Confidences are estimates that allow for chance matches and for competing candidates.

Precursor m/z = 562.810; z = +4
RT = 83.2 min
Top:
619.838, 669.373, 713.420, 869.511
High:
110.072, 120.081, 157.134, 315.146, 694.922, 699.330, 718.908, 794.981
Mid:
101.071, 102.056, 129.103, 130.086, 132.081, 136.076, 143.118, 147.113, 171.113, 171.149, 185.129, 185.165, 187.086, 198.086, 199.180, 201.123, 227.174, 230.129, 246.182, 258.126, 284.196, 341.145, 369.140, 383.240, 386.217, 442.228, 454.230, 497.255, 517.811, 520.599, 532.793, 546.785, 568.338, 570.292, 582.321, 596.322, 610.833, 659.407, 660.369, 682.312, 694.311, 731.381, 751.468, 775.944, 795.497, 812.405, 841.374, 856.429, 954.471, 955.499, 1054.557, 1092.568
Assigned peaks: 147.113 y1 | 246.182 y2 | 383.240 y3 | 517.811 y9(2+) | 568.338 y10(2+) | 619.838 y11(2+) | 669.373 y12(2+) | 718.908 y13(2+) | 185.129 b2 | 442.228 b4 | 570.292 b6 | 699.330 b7 | 812.405 b8 | 129.103 y1-18 | 130.086 y1-17 | 610.833 y11-18(2+) | 660.369 y12-18(2+) | 682.312 b7-17 | 157.134 a2 | 101.071 immonium Q | 102.056 immonium E | 110.072 immonium H
Best match: ALQEGAEIVVCTPGRLIDHVK - almost certain
PTMs: none
Chemical formula: C98H166N28O30S
Calculated mass: 2247.2045 Da
Bonds covered: 12 of 20
Protein: ATP-dependent RNA helicase DDX42 (Ddx42, Q810A7)
Precursor neutral mass: 2247.211 Da
Residues the ladder does not order: A1-L2, Q3-E4, G5-A6, P13-D18

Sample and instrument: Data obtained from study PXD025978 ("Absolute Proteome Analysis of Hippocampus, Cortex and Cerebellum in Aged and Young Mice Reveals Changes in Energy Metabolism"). Source organism: Mus musculus. Sample conditions: strain: C57BL/10J; extract: SDS lysate, MED FASP LysC and trypsin digest. Enzyme: trypsin. Instrument = Q Exactive HF; fragmentation = HCD.